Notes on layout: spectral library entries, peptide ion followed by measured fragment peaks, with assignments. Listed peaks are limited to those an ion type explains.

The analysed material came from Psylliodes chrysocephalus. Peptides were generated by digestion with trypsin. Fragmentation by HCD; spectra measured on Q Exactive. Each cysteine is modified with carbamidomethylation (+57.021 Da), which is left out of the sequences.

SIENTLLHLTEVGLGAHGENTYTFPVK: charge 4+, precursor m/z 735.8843
215.139 10 internal TL
221.128 63 internal TF-CO
227.175 9 internal LL
228.134 9 internal GLG
249.123 48 internal TF
327.130 11 internal ENT-H2O
329.181 10 internal NTL
343.234 60 y3
345.139 9 internal ENT
458.226 12 internal IENT
490.303 11 y4
646.816 29 y11++
710.842 15 y13++
724.032 12 y20+++
724.372 21 y20+++ 13C
780.412 15 b15-H2O++
795.897 28 y15++
799.413 13 y22+++
833.112 13 y23+++
845.438 17 y16++
871.126 29 y24+++
909.944 10 y17++
914.140 100 y25+++
952.470 15 y8-NH3
960.477 25 y18++
1017.020 27 y19++
1085.549 38 y20++
1142.099 16 y21++
1155.565 32 y10
1292.615 9 y11
Estimated probability: 99%

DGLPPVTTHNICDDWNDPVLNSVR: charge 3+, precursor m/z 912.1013
258.146 9 a3
274.185 2 y2
286.140 15 b3
294.181 5 internal PPV
361.217 6 y3
383.192 4 b4
392.736 20 y7++
475.263 18 y4
588.347 18 y5
633.331 5 internal PPVTTH
687.413 7 y6
784.468 100 y7
817.058 10 y21+++
899.497 23 y8
996.512 4 y9-NH3
1013.537 29 y9
1078.491 4 y18++
1167.560 4 y20-H2O++
1176.560 18 y20++
1199.612 10 y10
1216.572 9 y21-NH3++
1225.087 51 y21++
1314.628 7 y11
1429.656 6 y12
1589.687 7 y13
Estimated probability: 99%

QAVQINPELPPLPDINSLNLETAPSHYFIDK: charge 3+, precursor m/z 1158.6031
282.144 7 b3-NH3
299.171 18 b3
308.198 7 internal LPP
340.187 7 internal PEL
341.145 6 internal NPE
356.192 6 internal QIN
409.218 5 b4-H2O
410.202 11 b4-NH3
427.230 14 b4
454.230 7 internal INPE
520.276 5 internal PPLPD
522.299 6 y4
523.289 14 b5-NH3
540.316 10 b5
636.348 5 b6-H2O
637.337 7 b6-NH3
647.377 6 internal PELPPL
654.361 9 b6
685.357 5 y5
880.444 5 b8
975.534 7 b9-H2O
976.509 7 b9-NH3
993.536 13 b9
1006.501 19 y8
1077.538 6 y9
1087.546 7 y19++
1178.581 8 y10
1192.597 4 y21++
1232.150 6 y22-H2O++
1232.627 13 y22-NH3++
1241.127 100 y22++
1297.669 6 y23++
1307.629 9 y11
1402.202 4 y25-NH3++
1410.715 22 y25++
1467.735 4 y26++
1534.760 7 y13
1961.961 4 y17
2174.093 8 y19
2481.218 6 y22
Estimated probability: 99%

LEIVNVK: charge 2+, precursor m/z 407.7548
72.081 7 imm V
84.045 3 imm E-H2O
84.081 3 imm K-NH3
86.097 100 imm L/I
102.055 6 imm E
129.103 7 y1-H2O
130.087 4 y1-NH3
147.113 14 y1
186.124 2 internal VN-CO
214.118 3 internal VN
215.139 41 a2
225.123 3 b2-H2O
243.134 20 b2
246.181 2 y2
327.203 5 internal IVN
338.208 2 b3-H2O
360.225 4 y3
426.271 2 internal IVNV
459.294 5 y4
572.376 12 y5
701.419 4 y6
Estimated probability: 99%